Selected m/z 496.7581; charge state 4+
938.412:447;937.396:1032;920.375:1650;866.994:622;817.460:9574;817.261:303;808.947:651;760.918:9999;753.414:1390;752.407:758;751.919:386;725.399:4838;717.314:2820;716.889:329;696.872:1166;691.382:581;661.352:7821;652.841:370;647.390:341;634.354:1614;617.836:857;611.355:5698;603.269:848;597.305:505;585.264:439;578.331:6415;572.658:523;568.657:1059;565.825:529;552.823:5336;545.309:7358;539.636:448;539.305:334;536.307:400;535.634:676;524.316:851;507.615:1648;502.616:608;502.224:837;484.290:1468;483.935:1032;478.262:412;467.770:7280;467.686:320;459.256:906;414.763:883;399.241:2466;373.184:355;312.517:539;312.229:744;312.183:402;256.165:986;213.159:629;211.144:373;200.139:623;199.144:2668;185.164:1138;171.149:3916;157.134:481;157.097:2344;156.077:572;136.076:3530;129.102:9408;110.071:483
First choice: TRDETNYGIPQRALRGH - very high, 99%
Modified residues: none | Elemental formula: C83H134N30O27 | Error: -0.1 ppm | Bonds covered: 8 of 16 | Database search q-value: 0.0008 | Source protein: Small ribosomal subunit protein RACK1 (RACK1, P63244) | Protein positions: 46-62 | Organism: Homo sapiens | Precursor neutral mass: 1983.003 Da
Annotation: 110.071 = immonium H | 136.076 = immonium Y | 156.077 = y1 | 312.183 = y8(3+) | 373.184 = b3 | 459.256 = y8-NH3(2+) | 467.770 = y8(2+) | 502.224 = b4 | 524.316 = y9(2+) | 552.823 = y10(2+) | 585.264 = b5-H2O | 603.269 = b5 | 634.354 = y11(2+) | 691.382 = y12(2+) | 717.314 = b6 | 920.375 = b8-NH3 | 937.396 = b8

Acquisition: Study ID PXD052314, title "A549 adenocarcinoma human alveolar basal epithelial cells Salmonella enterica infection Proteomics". The study covers Escherichia coli and Homo sapiens. Sample conditions: strain: A549; material: cells. These are peptides measured without any protease digest. Acquired on Orbitrap Exploris 480 with HCD.